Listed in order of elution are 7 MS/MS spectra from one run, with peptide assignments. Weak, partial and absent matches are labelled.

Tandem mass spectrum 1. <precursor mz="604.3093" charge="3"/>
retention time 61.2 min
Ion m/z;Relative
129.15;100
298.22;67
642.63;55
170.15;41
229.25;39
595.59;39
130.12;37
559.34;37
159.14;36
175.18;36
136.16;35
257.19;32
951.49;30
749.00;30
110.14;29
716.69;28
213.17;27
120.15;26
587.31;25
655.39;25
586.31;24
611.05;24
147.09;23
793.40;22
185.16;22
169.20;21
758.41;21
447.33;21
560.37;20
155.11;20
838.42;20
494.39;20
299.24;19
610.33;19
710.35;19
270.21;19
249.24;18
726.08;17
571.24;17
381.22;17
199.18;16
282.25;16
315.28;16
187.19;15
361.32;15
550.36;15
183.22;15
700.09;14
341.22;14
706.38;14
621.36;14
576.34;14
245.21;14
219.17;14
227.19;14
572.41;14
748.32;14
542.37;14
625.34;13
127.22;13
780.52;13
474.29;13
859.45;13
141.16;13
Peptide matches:
#1 WKPDPALMLHAANAM(+15.99)K isolated at M+1	99%
Peak identities: 147.09 is y1 | 183.22 is y3(2+) | 550.36 is y5 | 621.36 is y6 | 758.41 is y7 | 642.63 is y12(2+) | 700.09 is y13(2+) | 748.32 is y14(2+) | 315.28 is b2 | 595.59 is b10(2+) | 129.15 is y1-H2O | 110.14 is Imm-H | 159.14 is Imm-W

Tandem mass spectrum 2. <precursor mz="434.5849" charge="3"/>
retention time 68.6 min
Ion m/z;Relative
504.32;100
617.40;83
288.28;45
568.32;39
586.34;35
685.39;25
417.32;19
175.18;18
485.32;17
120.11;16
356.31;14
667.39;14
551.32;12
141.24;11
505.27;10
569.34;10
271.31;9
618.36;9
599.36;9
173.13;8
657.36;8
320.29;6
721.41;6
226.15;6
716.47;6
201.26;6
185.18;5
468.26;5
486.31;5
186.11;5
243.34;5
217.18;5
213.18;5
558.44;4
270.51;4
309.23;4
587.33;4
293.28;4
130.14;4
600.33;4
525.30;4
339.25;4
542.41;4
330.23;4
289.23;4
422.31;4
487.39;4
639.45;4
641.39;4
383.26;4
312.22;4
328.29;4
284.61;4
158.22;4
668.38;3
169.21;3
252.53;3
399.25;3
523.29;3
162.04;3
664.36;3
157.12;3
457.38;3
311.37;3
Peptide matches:
#1 K(+57.02)GIETVLSELR	45%
#2 (+57.02)-KGIETVLSELR	30%
Too few site-determining ions to place the modification firmly.
Peak identities, taking the likeliest candidate: 175.18 is y1 | 288.28 is y2 | 417.32 is y3 | 504.32 is y4 | 617.40 is y5 | 309.23 is y5(2+) | 716.47 is y6 | 356.31 is b3 | 485.32 is b4 | 586.34 is b5 | 685.39 is b6 | 157.12 is y1-H2O | 271.31 is y2-NH3 | 399.25 is y3-H2O | 599.36 is y5-H2O | 226.15 is b2-NH3 | 339.25 is b3-NH3 | 468.26 is b4-NH3 | 568.32 is b5-H2O | 667.39 is b6-H2O | 328.29 is a3 | 505.27 is y4+i | 569.34 is b5-H2O+i | 587.33 is b5+i | 618.36 is y5+i

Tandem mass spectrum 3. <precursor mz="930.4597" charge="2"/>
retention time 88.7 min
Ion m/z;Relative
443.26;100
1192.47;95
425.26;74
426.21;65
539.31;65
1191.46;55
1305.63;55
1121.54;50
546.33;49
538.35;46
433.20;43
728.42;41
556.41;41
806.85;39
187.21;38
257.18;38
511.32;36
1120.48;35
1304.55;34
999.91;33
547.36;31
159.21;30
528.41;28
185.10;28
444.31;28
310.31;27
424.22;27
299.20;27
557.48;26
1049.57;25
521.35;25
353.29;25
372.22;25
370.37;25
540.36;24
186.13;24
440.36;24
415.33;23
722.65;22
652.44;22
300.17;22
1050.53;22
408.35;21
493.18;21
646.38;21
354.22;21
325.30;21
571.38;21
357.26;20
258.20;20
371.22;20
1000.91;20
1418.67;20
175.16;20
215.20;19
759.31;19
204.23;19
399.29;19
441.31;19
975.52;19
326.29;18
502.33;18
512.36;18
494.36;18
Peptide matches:
#1 SVANAIIAAC(+57.02)DEVLNN(+0.98)GK	80%
#2 SVANAIIAAC(+57.02)DEVLN(+0.98)NGK	20%
Too few site-determining ions to place the modification firmly.
Peak identities, taking the likeliest candidate: 204.23 is y2 | 433.20 is y4 | 546.33 is y5 | 1049.57 is y9 | 1120.48 is y10 | 1191.46 is y11 | 1304.55 is y12 | 187.21 is b2 | 372.22 is b4 | 443.26 is b5 | 556.41 is b6 | 425.26 is b5-H2O | 538.35 is b6-H2O | 539.31 is b6-NH3 | 652.44 is b7-NH3 | 159.21 is a2 | 415.33 is a5 or y4-H2O | 528.41 is a6 or y5-H2O | 444.31 is b5+i | 540.36 is b6-NH3+i | 1050.53 is y9+i

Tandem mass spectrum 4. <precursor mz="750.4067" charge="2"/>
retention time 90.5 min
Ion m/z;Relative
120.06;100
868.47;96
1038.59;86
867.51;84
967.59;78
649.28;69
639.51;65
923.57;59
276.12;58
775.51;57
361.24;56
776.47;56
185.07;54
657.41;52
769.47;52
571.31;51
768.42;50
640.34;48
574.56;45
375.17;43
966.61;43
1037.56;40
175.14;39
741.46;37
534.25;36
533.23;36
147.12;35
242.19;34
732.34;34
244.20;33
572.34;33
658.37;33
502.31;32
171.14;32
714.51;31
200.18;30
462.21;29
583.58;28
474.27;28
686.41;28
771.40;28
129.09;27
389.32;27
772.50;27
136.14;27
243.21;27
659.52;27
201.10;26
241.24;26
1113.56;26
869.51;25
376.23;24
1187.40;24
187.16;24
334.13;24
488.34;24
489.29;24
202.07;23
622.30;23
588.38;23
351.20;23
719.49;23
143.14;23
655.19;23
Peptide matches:
#1 ADFQAVVEHLLTR isolated at M+1	99%
Peak identities: 175.14 is y1 | 276.12 is y2 | 389.32 is y3 | 502.31 is y4 | 639.51 is y5 | 768.42 is y6 | 867.51 is y7 | 966.61 is y8 | 1037.56 is y9 | 583.58 is y10(2+) | 714.51 is y12(2+) | 187.16 is b2 | 334.13 is b3 | 462.21 is b4 | 533.23 is b5 | 622.30 is y5-NH3 | 120.06 is Imm-F

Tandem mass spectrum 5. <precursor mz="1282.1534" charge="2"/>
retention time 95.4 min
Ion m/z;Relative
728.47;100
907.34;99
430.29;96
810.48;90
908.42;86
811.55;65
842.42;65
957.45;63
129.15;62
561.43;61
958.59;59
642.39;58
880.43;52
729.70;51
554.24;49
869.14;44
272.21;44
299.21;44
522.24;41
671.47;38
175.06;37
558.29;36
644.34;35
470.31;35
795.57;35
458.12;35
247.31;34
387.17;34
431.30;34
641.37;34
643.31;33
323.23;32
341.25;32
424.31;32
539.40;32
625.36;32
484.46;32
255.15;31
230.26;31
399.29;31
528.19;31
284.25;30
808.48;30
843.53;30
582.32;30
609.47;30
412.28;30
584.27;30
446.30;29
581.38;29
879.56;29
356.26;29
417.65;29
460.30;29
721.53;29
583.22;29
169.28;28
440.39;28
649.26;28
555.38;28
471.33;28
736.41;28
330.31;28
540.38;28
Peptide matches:
#1 LGLDTTQQEQDTNYLNGLQGLLK isolated at M+1	80%
Peak identities: 430.29 is y4 | 558.29 is y5 | 671.47 is y6 | 728.47 is y7 | 842.42 is y8 | 284.25 is b3 | 399.29 is b4 | 356.26 is y3-NH3 | 412.28 is y4-H2O | 584.27 is b6-NH3 | 431.30 is y4+i | 843.53 is y8+i

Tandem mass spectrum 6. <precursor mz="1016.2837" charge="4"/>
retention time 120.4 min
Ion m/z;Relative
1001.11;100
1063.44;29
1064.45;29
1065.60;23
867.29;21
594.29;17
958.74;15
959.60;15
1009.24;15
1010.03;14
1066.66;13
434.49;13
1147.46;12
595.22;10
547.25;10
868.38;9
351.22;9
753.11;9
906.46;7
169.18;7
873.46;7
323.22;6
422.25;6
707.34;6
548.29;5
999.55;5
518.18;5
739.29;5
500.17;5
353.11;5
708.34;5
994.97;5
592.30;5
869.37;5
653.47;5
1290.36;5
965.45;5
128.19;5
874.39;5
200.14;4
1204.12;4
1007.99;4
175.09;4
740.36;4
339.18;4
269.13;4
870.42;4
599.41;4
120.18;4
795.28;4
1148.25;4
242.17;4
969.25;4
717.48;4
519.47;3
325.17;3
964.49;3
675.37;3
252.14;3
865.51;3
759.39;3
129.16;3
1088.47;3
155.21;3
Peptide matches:
#1 (+42.01)-ILDAHM(+15.99)QPVPPGVAGDLYLTGIQLAQGYLGRPDLTASR	85%
Peak identities: 175.09 is y1 | 547.25 is y5 | 759.39 is y7 | 653.47 is y12(2+) | 717.48 is y13(2+) | 753.11 is y14(2+) | 873.46 is y16(2+) | 958.74 is y18(2+) | 1009.24 is y19(2+) | 1147.46 is y21(2+) | 269.13 is b2 | 592.30 is b5 | 739.29 is b6 | 867.29 is b7 | 434.49 is b7(2+) | 964.49 is b8 | 1063.44 is b9 | 707.34 is b13(2+) | 128.19 is a1 | 868.38 is b7+i

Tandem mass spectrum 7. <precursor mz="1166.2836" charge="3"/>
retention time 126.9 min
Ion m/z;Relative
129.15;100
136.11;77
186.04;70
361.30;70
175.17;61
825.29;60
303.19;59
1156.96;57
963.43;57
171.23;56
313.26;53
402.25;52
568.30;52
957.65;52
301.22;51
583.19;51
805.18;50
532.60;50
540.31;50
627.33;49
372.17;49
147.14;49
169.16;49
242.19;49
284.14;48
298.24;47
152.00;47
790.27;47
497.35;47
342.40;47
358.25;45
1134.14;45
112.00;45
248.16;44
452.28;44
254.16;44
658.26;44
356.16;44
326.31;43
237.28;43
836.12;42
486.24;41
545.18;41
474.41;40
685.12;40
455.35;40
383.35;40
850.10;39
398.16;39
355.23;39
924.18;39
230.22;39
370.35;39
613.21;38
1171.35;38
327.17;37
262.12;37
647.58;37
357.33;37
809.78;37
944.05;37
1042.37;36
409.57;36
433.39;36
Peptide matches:
#1 VAIANVLKEEGFIEDFKVEGDTKPELELTLK + a sodium ion in place of a proton (+21.982 Da) (site open)	90%
Peak identities: 147.14 is y1 | 361.30 is y3 | 474.41 is y4 | 924.18 is y16(2+) | 171.23 is b2 | 284.14 is b3 | 355.23 is b4 | 568.30 is b6 | 647.58 is b12(2+) | 963.43 is b17(2+) | 129.15 is y1-H2O | 242.19 is y2-H2O

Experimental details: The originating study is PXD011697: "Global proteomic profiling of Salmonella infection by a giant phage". Recorded for this sample: organism: Salmonella enterica serovar Typhimurium; material: cells; medium: M9CA medium with glucose. The protease used was trypsin. Instrument | Orbitrap Fusion Lumos. Fragment m/z values are accurate only to about 0.5.